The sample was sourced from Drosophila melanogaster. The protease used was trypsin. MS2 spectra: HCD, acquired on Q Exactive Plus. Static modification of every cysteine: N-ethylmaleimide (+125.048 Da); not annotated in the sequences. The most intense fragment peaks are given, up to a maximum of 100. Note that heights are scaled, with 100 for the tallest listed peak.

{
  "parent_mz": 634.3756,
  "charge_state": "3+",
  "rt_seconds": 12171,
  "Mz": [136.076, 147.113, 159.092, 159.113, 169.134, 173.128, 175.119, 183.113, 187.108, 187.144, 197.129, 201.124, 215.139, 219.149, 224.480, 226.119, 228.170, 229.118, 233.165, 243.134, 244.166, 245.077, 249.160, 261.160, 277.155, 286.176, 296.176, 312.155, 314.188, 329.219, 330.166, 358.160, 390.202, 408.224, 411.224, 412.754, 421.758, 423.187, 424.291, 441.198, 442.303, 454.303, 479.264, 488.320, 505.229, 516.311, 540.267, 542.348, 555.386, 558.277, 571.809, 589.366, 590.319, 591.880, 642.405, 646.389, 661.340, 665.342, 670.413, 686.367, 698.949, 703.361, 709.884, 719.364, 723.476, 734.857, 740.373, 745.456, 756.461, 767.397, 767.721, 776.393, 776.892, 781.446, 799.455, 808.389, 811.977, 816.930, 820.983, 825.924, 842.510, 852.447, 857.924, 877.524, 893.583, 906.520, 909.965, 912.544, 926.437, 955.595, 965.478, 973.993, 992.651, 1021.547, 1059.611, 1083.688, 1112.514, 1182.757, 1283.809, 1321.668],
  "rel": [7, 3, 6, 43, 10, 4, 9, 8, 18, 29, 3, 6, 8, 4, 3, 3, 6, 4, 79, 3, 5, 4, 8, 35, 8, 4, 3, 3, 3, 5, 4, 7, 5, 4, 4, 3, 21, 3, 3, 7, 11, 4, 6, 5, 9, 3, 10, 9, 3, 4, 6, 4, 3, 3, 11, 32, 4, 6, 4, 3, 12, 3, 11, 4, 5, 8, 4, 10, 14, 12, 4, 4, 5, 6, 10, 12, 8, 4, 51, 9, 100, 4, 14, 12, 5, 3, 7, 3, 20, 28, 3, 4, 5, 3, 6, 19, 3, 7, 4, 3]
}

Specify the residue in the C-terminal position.
Arginine (R).

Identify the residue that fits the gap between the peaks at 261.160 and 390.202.
The gap equals 129.042 and corresponds to glutamate (E), which has a residue mass of 129.043.

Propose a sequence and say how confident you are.
FLEDITVKLPVGTSIIR
Match confidence: very high, 99%

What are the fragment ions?
842.510 = y8, 233.165 = a2, 820.983 = y15^2+, 261.160 = b2, 646.389 = y6, 187.144 = IT-CO internal, 955.595 = y9, 421.758 = y8^2+, 1083.688 = y10, 756.461 = y14^2+, 877.524 = y16^2+, 698.949 = y13^2+, 642.405 = y12^2+, 442.303 = ITVK internal, 745.456 = y7, 169.134 = PV-CO internal, 505.229 = b4, 175.119 = y1, 542.348 = y10^2+, 811.977 = y15-H2O^2+, 215.139 = IT internal, 183.113 = TV-H2O internal, 1182.757 = y11, 358.160 = LED internal, 228.170 = VK internal, 201.124 = TV internal, 1059.611 = b9, 329.219 = TVK internal, 488.320 = y4, 390.202 = b3, 245.077 = ED internal, 589.366 = y5, 229.118 = DI internal, 330.166 = DIT internal, 1283.809 = y12, 719.364 = b6, 173.128 = TV-CO internal, 312.155 = DIT-H2O internal, 197.129 = PV internal, 412.754 = y8-H2O^2+, 591.880 = y11^2+, 243.134 = LE internal

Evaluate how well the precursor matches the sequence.
+0.9 ppm, based on a calculated m/z of 634.3751.

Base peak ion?
For m/z 842.510, the assignment is y8: the last 8 residues (PVGTSIIR), charge 1+.